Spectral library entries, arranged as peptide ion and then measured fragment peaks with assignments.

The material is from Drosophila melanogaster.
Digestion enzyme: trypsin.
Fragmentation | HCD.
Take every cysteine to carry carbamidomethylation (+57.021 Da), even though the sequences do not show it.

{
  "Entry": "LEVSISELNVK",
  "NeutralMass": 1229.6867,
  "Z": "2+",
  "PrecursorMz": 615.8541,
  "peaks": [[101.072, 5], [102.056, 7, "imm. E"], [104.054, 7], [110.072, 23], [120.082, 38], [129.103, 31, "y1-H2O"], [130.066, 6], [130.087, 8, "y1-NH3"], [136.076, 18], [143.119, 6], [147.114, 15, "y1"], [155.119, 5], [159.092, 8], [171.114, 5], [174.092, 8], [175.120, 24], [178.054, 6], [183.114, 9], [183.150, 7], [187.145, 9], [199.182, 7], [201.124, 12], [202.083, 11], [203.122, 19], [207.114, 10], [209.686, 100], [209.697, 9], [210.026, 11], [215.140, 49, "a2"], [228.135, 7], [240.136, 7], [243.135, 57, "b2"], [244.039, 16], [244.166, 8], [263.104, 58], [291.099, 29], [303.388, 12], [303.410, 15], [330.167, 6, "internal-ISE"], [338.183, 10], [357.124, 12], [360.226, 6, "y3"], [444.210, 5, "internal-SELN"], [446.273, 8], [473.310, 8, "y4"], [504.193, 6], [516.291, 9], [602.357, 5, "y5"], [647.332, 11], [662.350, 27], [667.348, 7], [677.375, 11], [689.386, 21, "y6"], [732.383, 6], [742.459, 11], [774.428, 21], [793.391, 38], [802.471, 16, "y7"], [889.503, 32, "y8"], [940.461, 14], [988.575, 29, "y9"], [999.541, 8], [1116.630, 6], [1117.616, 8, "y10"]]
}
Est. probability: 99%

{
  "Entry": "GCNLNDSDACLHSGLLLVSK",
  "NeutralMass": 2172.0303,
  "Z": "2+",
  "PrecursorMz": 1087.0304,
  "peaks": [[103.934, 6], [118.811, 7], [120.081, 10], [129.103, 26, "y1-H2O"], [136.076, 11], [147.113, 10, "y1"], [160.571, 7], [163.399, 7], [171.113, 7], [200.141, 8], [210.656, 11], [210.666, 61], [210.680, 100], [210.690, 39], [210.699, 28], [210.707, 24], [210.716, 9], [216.136, 8, "y2-H2O"], [218.060, 23, "b2"], [228.134, 10], [229.118, 10], [234.145, 27, "y2"], [303.393, 33], [327.168, 10], [332.103, 13, "b3"], [333.213, 23, "y3"], [336.106, 9], [361.245, 13], [418.185, 7], [444.247, 9], [446.299, 12, "y4"], [457.207, 7], [498.220, 23], [512.290, 8], [529.301, 12], [559.384, 11, "y5"], [572.305, 23], [575.311, 17], [589.358, 10], [597.288, 14], [670.345, 8], [676.380, 8], [720.433, 7], [726.331, 14], [755.746, 10], [800.522, 15], [816.525, 16, "y8"], [825.468, 25], [1070.023, 8], [1226.693, 12, "y11"], [1297.726, 11, "y12"], [1464.710, 8], [1520.982, 8], [1997.418, 9], [2190.853, 10]]
}
Est. probability: 99%

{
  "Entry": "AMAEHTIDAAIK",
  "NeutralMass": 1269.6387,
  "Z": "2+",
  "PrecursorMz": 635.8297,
  "peaks": [[104.054, 6, "imm. M"], [110.072, 32, "imm. H"], [127.087, 46], [129.103, 63, "y1-H2O"], [130.087, 56, "y1-NH3"], [136.076, 13], [147.113, 100, "y1"], [175.091, 59, "a2"], [175.120, 10], [201.088, 12, "internal-AE"], [203.086, 67, "b2"], [210.082, 54], [210.092, 8], [239.115, 12, "internal-HT"], [240.136, 8], [241.171, 6], [242.188, 7, "y2-H2O"], [248.162, 21], [260.198, 42, "y2"], [267.111, 10, "internal-EH"], [274.123, 28, "b3"], [303.388, 8], [303.410, 7], [331.235, 10, "y3"], [338.147, 8, "internal-AEH"], [360.196, 7], [402.273, 46, "y4"], [425.744, 11, "y8-H2O++"], [434.749, 28, "y8++"], [467.226, 8, "internal-HTID"], [472.242, 8], [489.239, 6], [490.266, 6, "y9-H2O++"], [512.230, 20, "a5"], [517.300, 15, "y5"], [534.791, 16, "y10++"], [540.226, 21, "b5"], [600.313, 7, "y11++"], [609.302, 14], [617.337, 14], [623.263, 6, "b6-H2O"], [626.824, 8, "prec-H2O++"], [627.326, 9, "prec-H2O++ M+1"], [630.384, 21, "y6"], [641.275, 19, "b6"], [667.308, 12], [722.386, 11], [731.433, 59, "y7"], [736.349, 8, "b7-H2O"], [738.348, 14], [754.357, 11, "b7"], [809.384, 19], [850.483, 9, "y8-H2O"], [868.492, 48, "y8"], [869.387, 33, "b8"], [922.412, 6, "b9-H2O"], [940.422, 43, "b9"], [979.525, 7, "y9-H2O"], [983.469, 6, "a10"], [993.449, 14, "b10-H2O"], [997.537, 17, "y9"], [1011.461, 68, "b10"], [1068.573, 27, "y10"], [1124.546, 13, "b11"]]
}
Est. probability: 99%

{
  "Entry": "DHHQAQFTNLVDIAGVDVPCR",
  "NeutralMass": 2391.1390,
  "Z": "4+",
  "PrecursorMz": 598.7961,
  "peaks": [[100.934, 4], [102.056, 7], [109.613, 4], [114.304, 4], [120.082, 68, "imm. F"], [127.051, 6, "b2++"], [129.103, 12], [133.141, 3], [136.076, 33], [154.123, 4], [175.120, 17, "y1"], [182.130, 7], [183.150, 7], [200.140, 6], [209.437, 5], [209.443, 8], [209.450, 25], [209.462, 100], [210.847, 4], [211.145, 4], [228.135, 5, "internal-AGV"], [229.119, 5], [235.145, 11], [258.091, 4], [263.141, 6], [274.120, 7], [279.134, 5], [285.064, 4], [303.393, 30], [330.219, 5], [363.205, 4], [374.246, 8], [415.176, 5, "y3-NH3"], [432.204, 17, "y3"], [509.266, 7], [531.274, 13, "y4"], [540.240, 4, "b9++"], [540.744, 5, "b9++ M+1"], [588.312, 9], [596.778, 6, "b10++"], [631.362, 5], [646.301, 16, "y5"], [649.308, 4], [668.389, 5], [703.832, 5, "b12++"], [733.449, 4], [783.416, 5], [793.424, 12], [794.423, 22], [802.392, 15, "y7"], [851.414, 9], [873.431, 9, "y8"], [941.498, 14], [1000.361, 5], [1017.527, 18], [1116.298, 5], [1152.484, 11], [1189.874, 5], [2028.746, 5], [2040.269, 5]]
}
Est. probability: 99%

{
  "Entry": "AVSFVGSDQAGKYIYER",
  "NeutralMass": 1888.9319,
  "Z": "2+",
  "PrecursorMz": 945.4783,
  "peaks": [[120.081, 15, "imm. F"], [129.103, 4], [143.119, 18, "a2"], [154.072, 3], [171.114, 25, "b2"], [175.120, 21, "y1"], [201.125, 4], [207.114, 10, "internal-SF-CO"], [209.581, 20], [209.597, 37], [209.607, 22], [209.617, 8], [216.098, 4], [219.150, 6], [235.109, 14, "internal-SF"], [240.135, 18, "b3-H2O"], [258.146, 20, "b3"], [303.403, 15], [304.163, 6, "y2"], [316.167, 5, "internal-VSF-H2O"], [334.177, 13, "internal-VSF"], [359.209, 12], [373.188, 4], [377.220, 12, "a4"], [387.204, 40, "b4-H2O"], [405.215, 24, "b4"], [411.226, 5], [467.226, 18, "y3"], [468.295, 4], [476.289, 7, "a5"], [486.273, 3, "b5-H2O"], [504.282, 9, "b5"], [580.311, 14, "y4"], [661.327, 6], [693.840, 10, "y12++"], [743.375, 28, "y5"], [763.366, 3, "b8"], [800.429, 5], [816.908, 4, "y14++"], [860.425, 17, "y15++"], [871.472, 5, "y6"], [928.491, 31, "y7"], [936.472, 3, "prec-H2O++"], [936.970, 5, "prec-NH3++"], [962.461, 4, "b10"], [999.530, 24, "y8"], [1076.503, 4], [1110.561, 7, "y9-NH3"], [1127.589, 29, "y9"], [1147.538, 3], [1204.622, 4], [1242.617, 13, "y10"], [1329.648, 21, "y11"], [1347.617, 5], [1368.654, 5, "y12-H2O"], [1369.649, 7, "y12-NH3"], [1386.670, 100, "y12"], [1386.865, 4], [1387.487, 4], [1389.713, 5], [1485.740, 26, "y13"], [1632.790, 4], [1719.831, 4, "y15"], [1720.832, 5, "y15 M+1"]]
}
Est. probability: 99%